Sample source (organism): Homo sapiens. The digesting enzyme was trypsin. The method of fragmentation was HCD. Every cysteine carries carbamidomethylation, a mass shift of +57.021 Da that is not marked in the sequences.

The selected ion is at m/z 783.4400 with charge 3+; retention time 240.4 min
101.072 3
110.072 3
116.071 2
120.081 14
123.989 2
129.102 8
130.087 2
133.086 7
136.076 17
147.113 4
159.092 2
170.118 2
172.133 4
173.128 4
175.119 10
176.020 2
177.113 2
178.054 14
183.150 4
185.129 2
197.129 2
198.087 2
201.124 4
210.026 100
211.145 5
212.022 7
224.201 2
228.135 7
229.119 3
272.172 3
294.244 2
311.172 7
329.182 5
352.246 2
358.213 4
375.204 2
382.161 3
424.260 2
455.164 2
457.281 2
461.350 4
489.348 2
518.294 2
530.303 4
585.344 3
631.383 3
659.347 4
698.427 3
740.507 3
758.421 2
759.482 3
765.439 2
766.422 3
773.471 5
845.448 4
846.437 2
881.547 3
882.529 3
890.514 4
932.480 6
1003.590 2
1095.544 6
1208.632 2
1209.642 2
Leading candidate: LNTIPLFVQLLYSSVENIQR at M+1 - very likely, 90%
Intensity explained: 32%; Backbone bonds with an ion: 10 of 19; Protein's organism: Homo sapiens; Neutral mass: 2347.298 Da (M+1 peak); Stretches of unproven order: L1-N2, I4-L10, N17-Q19
Identified fragments:
101.072  imm Q
120.081  imm F
136.076  imm Y
175.119  y1
228.135  b2
311.172  b3-H2O
329.182  b3
358.213  internal PLF
375.204  internal FVQ
424.260  b4-H2O
457.281  internal PLFV
518.294  internal QLLY
530.303  y4
585.344  internal PLFVQ
659.347  y5
698.427  internal PLFVQL
758.421  y6
845.448  y7
932.480  y8
1095.544  y9
1208.632  y10
1209.642  y10 isotope